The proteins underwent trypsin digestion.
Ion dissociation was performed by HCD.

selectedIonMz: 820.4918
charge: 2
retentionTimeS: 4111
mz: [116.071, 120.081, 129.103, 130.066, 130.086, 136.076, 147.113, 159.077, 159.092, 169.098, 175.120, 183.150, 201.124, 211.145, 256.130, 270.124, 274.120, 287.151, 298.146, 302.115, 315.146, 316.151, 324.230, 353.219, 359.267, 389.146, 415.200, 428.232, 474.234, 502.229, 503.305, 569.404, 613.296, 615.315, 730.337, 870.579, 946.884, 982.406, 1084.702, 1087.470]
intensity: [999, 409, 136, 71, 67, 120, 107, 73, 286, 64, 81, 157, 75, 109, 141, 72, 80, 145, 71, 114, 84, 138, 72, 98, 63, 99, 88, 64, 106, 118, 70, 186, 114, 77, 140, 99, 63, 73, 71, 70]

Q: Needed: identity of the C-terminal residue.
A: It is lysine (K).

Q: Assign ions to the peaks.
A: 147.113 (y1); 359.267 (y3); 569.404 (y5); 1084.702 (y10); 315.146 (b2); 428.232 (b3); 129.103 (y1-H2O); 130.086 (y1-NH3); 287.151 (a2); 324.230 (int LPI); 159.092 (Imm-W)

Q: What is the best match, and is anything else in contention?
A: QWLQTITSLPILVK (prob. 0.99)

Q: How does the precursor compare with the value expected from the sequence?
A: Taking 820.4927 as the calculated m/z, the error equals -1.1 ppm.

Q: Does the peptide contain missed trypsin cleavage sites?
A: No missed sites.

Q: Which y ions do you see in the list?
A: y1, y3, y5 and y10.

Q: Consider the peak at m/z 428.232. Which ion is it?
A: You are looking at b3 at m/z 428.232, which corresponds to the first 3 residues (QWL), charge 1+.